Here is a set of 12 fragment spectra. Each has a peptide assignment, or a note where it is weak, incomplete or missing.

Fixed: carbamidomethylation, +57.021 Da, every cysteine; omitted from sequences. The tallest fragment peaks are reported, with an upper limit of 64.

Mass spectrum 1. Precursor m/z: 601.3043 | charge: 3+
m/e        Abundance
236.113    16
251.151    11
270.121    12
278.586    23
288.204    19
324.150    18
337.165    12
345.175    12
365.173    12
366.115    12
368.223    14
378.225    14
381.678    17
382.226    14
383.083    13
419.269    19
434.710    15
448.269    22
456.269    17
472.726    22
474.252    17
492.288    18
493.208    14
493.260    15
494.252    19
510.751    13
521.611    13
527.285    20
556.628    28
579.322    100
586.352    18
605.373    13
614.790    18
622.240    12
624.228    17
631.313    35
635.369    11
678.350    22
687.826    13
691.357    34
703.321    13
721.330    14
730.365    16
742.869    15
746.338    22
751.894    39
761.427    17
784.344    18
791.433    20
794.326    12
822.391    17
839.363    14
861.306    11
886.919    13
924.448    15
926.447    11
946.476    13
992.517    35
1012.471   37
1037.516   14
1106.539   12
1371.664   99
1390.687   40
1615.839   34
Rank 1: GELIQHISSEEPVLHN
Posterior probability: 99%
Modifications: none
Chemical formula: C78H124N22O27
Source protein: L-lactate dehydrogenase (Ldhal6b, Q8BVP2)
Fragment assignments:
y2	270.12
b9-H2O 2+	474.25
y5	579.32
y11 2+	631.31
b6	678.35
y13-H2O 2+	742.87
y13 2+	751.89
b7	791.43
y8	924.45
y10-H2O	1106.54
y12-H2O	1371.66
y14	1615.84

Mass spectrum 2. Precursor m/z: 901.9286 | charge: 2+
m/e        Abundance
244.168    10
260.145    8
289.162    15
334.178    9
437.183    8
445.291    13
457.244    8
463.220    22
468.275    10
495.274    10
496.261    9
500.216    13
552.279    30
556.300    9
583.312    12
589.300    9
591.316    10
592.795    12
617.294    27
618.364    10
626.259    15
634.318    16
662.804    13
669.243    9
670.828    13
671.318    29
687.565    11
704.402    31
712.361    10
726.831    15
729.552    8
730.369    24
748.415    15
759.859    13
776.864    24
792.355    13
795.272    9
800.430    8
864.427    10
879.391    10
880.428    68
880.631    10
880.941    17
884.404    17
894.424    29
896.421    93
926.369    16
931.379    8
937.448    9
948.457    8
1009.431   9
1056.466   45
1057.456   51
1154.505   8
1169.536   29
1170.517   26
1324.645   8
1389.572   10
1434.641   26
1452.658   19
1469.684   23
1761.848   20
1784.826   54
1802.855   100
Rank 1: SFVEK[+43.0058]LCSEQGNHPK
Posterior probability: 90%
Modifications: carbamylation on K5
Chemical formula: C76H119N23O26S
Source protein: Myosin-11 (Myh11, O08638)
Fragment assignments:
y2	244.17
b3	334.18
b4	463.22
y4	495.27
y5	552.28
b5-NH3	617.29
b5	634.32
y11 2+	670.83
y12-NH3 2+	726.83
b6-NH3	730.37
y7-NH3	792.36
y8-NH3	879.39
y8	896.42
y9	1056.47
y10	1169.54
y12-NH3	1452.66
y12	1469.68
p	1802.86

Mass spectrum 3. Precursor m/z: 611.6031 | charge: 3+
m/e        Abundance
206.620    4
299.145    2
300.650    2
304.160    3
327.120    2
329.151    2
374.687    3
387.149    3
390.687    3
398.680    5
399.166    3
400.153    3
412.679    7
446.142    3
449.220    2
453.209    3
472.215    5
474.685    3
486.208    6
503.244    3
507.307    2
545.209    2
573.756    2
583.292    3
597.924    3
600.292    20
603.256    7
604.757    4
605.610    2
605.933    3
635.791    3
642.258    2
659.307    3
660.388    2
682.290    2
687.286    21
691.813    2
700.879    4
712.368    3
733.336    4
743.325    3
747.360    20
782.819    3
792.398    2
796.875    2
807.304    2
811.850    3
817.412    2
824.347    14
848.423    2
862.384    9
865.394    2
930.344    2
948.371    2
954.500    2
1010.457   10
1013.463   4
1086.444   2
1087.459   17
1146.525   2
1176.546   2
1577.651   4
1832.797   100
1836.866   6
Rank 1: RTPDCGHFDFPACPR
Posterior probability: 99%
Modifications: only the fixed ones
Chemical formula: C78H113N25O23S2
Source protein: Serine protease inhibitor Kazal-type 2 (Spink2, Q8BMY7)
Fragment assignments:
y5 2+	300.65
b7 2+	412.68
b4-NH3	453.21
b8 2+	486.21
y4	503.24
y9 2+	573.76
y5	600.29
p-H2O 3+	605.61
p-NH3 3+	605.93
y11 2+	682.29
b6	687.29
y6	747.36
b7-NH3	807.30
b7	824.35
y7	862.38
b9	1086.44
y9	1146.53
p	1832.80

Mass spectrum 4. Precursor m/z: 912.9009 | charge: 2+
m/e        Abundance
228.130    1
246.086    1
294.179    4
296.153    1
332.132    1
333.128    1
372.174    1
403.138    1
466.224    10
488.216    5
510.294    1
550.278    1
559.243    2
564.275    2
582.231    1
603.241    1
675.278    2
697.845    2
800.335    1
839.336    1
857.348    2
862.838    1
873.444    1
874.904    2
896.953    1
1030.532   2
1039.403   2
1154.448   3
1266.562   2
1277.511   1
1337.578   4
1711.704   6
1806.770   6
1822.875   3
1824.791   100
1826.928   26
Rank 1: LNMEAINYMAADGDFK, carrying a sodium ion in place of a proton (+21.982 Da) at an undetermined site
Posterior probability: 40%
Also possible: other (confidence 60%)
Fragment assignments:
y2	294.18
b4	488.22
y5	603.24
y9	1039.40
y11	1266.56
b12	1337.58
y15	1711.70
p	1824.79

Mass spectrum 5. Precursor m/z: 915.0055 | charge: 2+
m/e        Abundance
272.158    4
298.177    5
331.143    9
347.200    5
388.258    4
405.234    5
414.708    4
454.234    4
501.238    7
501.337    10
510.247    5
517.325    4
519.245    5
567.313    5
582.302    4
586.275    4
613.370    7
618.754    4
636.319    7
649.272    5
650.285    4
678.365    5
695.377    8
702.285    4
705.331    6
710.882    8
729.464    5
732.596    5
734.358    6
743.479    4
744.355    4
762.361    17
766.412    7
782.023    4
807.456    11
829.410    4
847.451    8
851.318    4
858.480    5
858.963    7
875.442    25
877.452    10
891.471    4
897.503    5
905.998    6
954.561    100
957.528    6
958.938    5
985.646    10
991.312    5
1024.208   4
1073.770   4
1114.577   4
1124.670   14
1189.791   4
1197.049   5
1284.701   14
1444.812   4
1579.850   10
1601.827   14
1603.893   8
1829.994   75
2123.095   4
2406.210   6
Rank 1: LGGFGLCGIPENLIGALK
Posterior probability: 90%
Modifications: only the fixed ones
Chemical formula: C83H137N21O23S
Fragment assignments:
internal-GLC	331.14
y4	388.26
y5	501.34
internal-PENLI	567.31
b7	705.33
b8-H2O	744.36
b8	762.36
a9	847.45
b9	875.44
p-H2O 2+	906.00
y9	954.56
y11	1124.67
y12	1284.70

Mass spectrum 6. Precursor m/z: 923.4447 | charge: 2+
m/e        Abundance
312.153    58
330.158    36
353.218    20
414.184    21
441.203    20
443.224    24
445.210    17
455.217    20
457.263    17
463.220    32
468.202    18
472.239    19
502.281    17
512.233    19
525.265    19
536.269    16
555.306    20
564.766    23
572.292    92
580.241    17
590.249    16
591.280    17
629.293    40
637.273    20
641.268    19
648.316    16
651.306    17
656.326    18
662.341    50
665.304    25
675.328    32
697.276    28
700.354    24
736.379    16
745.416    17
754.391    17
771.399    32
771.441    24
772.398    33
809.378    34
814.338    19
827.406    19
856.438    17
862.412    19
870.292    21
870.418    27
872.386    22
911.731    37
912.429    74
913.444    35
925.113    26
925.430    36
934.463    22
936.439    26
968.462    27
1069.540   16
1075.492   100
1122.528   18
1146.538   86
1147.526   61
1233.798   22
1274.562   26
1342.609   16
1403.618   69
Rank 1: DLTLEQAYSYTVEN[+0.9840]AK
Posterior probability: 55%
Also possible: other (confidence 45%)
Fragment assignments:
b3-H2O	312.15
internal-LTLE	457.26
internal-TLEQ	472.24
y10-H2O 2+	564.77
b5	572.29
y11-NH3 2+	629.29
y6	662.34
b6	700.35
b7	771.40
y14 2+	809.38
y8	912.43
b8	934.46
y9	1075.49
y10	1146.54
y12	1403.62

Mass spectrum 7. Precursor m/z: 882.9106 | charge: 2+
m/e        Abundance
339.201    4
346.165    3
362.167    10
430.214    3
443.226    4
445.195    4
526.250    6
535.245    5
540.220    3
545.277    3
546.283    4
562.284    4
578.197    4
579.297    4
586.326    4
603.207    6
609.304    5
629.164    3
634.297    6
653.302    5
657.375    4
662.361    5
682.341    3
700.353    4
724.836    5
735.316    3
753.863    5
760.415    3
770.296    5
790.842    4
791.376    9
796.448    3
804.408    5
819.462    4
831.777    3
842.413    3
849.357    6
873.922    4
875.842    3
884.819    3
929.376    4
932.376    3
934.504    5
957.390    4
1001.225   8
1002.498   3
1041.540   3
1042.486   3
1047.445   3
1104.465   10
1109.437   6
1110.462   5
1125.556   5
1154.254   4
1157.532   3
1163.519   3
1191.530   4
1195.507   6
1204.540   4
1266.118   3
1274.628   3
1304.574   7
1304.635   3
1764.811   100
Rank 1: PYTVTVGQACNPAACR
Posterior probability: 80%
Also possible: other (confidence 20%)
Fragment assignments:
b3	362.17
b4-H2O	443.23
b5	562.28
b7-H2O	700.35
p-H2O 2+	873.92
y9	1047.45
y10	1104.47
b11	1191.53
y12	1304.57
p	1764.81

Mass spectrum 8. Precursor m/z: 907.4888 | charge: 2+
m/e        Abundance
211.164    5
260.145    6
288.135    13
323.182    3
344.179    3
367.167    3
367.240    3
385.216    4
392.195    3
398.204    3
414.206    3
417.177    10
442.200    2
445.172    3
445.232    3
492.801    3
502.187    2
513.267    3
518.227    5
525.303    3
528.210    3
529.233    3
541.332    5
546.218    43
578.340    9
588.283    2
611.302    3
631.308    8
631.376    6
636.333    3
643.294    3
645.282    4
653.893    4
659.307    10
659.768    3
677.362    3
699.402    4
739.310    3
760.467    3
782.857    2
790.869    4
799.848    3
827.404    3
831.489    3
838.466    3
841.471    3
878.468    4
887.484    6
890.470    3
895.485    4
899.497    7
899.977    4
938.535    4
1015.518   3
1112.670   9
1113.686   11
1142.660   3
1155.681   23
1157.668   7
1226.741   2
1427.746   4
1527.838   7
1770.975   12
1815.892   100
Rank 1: TWEEIPALDKELKAK[+43.0058]
Posterior probability: 35%
Also possible: other (confidence 65%)
Fragment assignments:
b2	288.14
b3	417.18
internal-WEE	445.17
a4	518.23
internal-PALDK	525.30
b4-H2O	528.21
b4	546.22
y10 2+	578.34
a5	631.31
y5	631.38
b5	659.31
y12 2+	699.40
y10	1155.68

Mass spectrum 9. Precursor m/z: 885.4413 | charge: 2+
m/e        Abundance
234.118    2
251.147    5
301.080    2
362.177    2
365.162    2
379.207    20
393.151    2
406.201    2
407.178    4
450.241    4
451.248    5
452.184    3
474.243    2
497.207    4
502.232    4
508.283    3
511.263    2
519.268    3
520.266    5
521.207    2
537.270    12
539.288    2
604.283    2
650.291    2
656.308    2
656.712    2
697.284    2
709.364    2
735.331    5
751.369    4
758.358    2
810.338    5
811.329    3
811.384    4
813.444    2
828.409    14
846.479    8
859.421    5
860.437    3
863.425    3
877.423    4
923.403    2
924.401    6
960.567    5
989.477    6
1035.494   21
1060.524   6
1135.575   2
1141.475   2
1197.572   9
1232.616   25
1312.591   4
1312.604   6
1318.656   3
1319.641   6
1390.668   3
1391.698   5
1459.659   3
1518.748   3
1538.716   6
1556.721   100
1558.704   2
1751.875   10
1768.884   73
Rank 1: LHQASPVLICMDIDR selected as M+2
Posterior probability: 45%
Also possible: other (confidence 55%)
Fragment assignments:
b2	251.15
b3-NH3	362.18
b3	379.21
b4	450.24
b5-H2O	519.27
b5-H2O isotope	520.27
b5	537.27
b8	846.48
y8	1035.49
b11-H2O	1232.62
y11	1318.66

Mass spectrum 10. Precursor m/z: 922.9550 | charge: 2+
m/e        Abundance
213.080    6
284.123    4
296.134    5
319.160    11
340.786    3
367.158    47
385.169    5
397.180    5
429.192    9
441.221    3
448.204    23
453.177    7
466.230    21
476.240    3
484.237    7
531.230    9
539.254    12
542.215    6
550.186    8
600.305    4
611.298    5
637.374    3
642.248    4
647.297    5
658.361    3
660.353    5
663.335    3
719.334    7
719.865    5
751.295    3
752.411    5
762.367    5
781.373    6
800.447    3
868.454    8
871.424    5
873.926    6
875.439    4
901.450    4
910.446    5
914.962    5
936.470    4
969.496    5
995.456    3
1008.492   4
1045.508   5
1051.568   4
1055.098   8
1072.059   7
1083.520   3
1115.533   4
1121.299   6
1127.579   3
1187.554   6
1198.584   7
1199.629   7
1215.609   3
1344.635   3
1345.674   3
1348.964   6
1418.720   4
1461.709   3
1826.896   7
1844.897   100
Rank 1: [+26.0157]-EGATVYATGTHALVEDGK
Posterior probability: 90%
Modifications: an acetaldehyde adduct on the N-terminus
Source protein: Pyrroline-5-carboxylate reductase 2 (Pycr2, Q922Q4)
Fragment assignments:
b3	284.12
internal-GTH	296.13
y3	319.16
b4-H2O	367.16
b4	385.17
internal-TGTH	397.18
y4	448.20
b5-H2O	466.23
y9-H2O 2+	476.24
b5	484.24
b6	647.30
y6	660.35
y8	868.45
y9	969.50
y10-H2O	1008.49
y11	1127.58
y12	1198.58
y13-NH3	1344.64
p	1844.90

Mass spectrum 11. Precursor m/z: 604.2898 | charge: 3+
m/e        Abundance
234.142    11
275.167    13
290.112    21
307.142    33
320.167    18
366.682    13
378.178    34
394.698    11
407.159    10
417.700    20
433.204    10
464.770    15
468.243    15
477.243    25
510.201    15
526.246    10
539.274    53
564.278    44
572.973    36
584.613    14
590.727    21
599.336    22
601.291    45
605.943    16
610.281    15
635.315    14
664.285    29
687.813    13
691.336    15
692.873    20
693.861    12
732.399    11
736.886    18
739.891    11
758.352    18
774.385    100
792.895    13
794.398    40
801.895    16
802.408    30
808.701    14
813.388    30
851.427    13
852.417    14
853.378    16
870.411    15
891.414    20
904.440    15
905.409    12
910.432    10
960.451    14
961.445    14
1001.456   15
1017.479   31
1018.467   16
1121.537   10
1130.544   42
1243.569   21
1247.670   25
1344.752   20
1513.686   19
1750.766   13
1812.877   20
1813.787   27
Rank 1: ANLMHNLGGEE[-18.0106]VSVACK
Posterior probability: 60%
Also possible: ANLMHNLGGE[-18.0106]EVSVACK (confidence 25%); other (confidence 15%)
Source protein: Alpha-2-HS-glycoprotein (Ahsg, P29699)
Fragment assignments (first sequence):
y2-NH3	290.11
y2	307.14
y3	378.18
b8-NH3 2+	417.70
y4	477.24
y5	564.28
b6-NH3	664.29
y13 2+	691.34
y7	774.39
b7	794.40
y15 2+	813.39
b8	851.43
y16 2+	870.41
b9-NH3	891.41
y9	960.45
y10	1017.48
y11	1130.54

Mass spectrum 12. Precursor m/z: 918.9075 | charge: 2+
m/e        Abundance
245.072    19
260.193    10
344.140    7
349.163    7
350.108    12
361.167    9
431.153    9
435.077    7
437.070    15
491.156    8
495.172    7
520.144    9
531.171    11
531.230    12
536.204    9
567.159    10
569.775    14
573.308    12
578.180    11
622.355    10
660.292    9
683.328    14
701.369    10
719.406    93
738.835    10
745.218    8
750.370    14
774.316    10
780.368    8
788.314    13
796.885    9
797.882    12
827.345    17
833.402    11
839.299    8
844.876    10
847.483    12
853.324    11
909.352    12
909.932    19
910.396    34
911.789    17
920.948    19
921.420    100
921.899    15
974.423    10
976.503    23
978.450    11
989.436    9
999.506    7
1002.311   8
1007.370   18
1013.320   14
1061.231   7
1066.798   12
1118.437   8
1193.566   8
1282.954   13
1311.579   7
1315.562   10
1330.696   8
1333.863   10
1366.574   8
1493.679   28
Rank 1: DEVQGN[+0.9840]GCEQPSFQIK
Posterior probability: 85%
Also possible: DEVQ[+0.9840]GNGCEQPSFQIK (confidence 10%)
Modifications: deamidation on N6
Chemical formula: C76H117N21O30S
Source protein: Heat shock protein beta-9 (Hspb9, Q9DAM3)
Fragment assignments (first sequence):
b2	245.07
y2	260.19
b3	344.14
y5	622.36
y6	719.41
y13-NH3 2+	738.84
y14 2+	796.89
y7	847.48
p-NH3 2+	910.40
y8	976.50
y10	1193.57
y13	1493.68

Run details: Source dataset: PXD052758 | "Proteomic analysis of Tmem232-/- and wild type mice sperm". This one is from Mus musculus. Proteins were proteolysed with trypsin. The experiment used timsTOF Pro as its mass spectrometer. Multiply charged fragments may be listed at their singly charged m/z, since the data were charge-deconvoluted.